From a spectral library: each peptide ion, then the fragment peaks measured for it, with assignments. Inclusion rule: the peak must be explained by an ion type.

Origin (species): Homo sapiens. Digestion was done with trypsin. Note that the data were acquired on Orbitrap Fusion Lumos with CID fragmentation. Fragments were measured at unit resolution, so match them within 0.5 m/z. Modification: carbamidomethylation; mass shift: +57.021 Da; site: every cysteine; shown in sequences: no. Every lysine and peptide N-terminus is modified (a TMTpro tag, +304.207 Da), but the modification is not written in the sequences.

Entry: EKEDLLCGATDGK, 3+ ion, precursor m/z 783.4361
451.2,7512 (y1);
508.2,9999 (y2);
509.2,2615 (y2 iso1);
555.7,9427 (b4^2);
612.2,5000 (b5^2);
623.2,5185 (y3);
668.8,6602 (b6^2);
724.3,7103 (y4);
725.3,3483 (y4 iso1);
748.8,6133 (b7^2);
812.8,6274 (b9^2);
852.3,5118 (y6);
863.4,3282 (b10^2);
920.8,9940 (b11^2);
1012.3,3607 (y7);
1238.5,4921 (y9)
Probability correct: 99%

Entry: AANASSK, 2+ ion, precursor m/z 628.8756
376.2,2810 (b1);
447.2,1783 (b2);
451.3,2726 (y1);
452.2,810 (y1 iso1);
538.3,1867 (y2);
561.3,1901 (b3);
620.1,9999 (p-H2O^2);
696.3,1517 (y4);
719.3,1005 (b5);
806.3,1025 (b6);
810.4,2047 (y5);
811.4,770 (y5 iso1);
881.4,2803 (y6);
882.4,1195 (y6 iso1)
Probability correct: 95%

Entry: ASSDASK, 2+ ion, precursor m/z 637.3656
348.2,940 (a1);
376.2,2939 (b1);
451.3,4406 (y1);
463.2,1279 (b2);
522.2,909 (a3);
532.3,1828 (b3-H2O);
538.3,1783 (y2);
550.2,744 (b3);
609.3,9999 (y3);
610.3,2776 (y3 iso1);
628.2,4126 (p-H2O^2);
665.2,8500 (b4);
666.2,1405 (b4 iso1);
724.3,1011 (y4);
736.2,1240 (b5);
811.3,1864 (y5);
823.3,2019 (b6);
898.3,4545 (y6);
899.3,1130 (y6 iso1)
Probability correct: 99%

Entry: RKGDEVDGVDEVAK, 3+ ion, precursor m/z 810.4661
451.2,3691 (y1);
522.3,2001 (y2);
533.2,3671 (b4^2);
621.3,1375 (y3);
704.8,9999 (b7^2);
750.4,4141 (y4);
751.3,1495 (y4 iso1);
840.8,3510 (b10^2);
905.3,1464 (b11^2);
954.3,2008 (b12^2);
1021.4,6063 (y7);
1022.4,2870 (y7 iso1)
Probability correct: 99%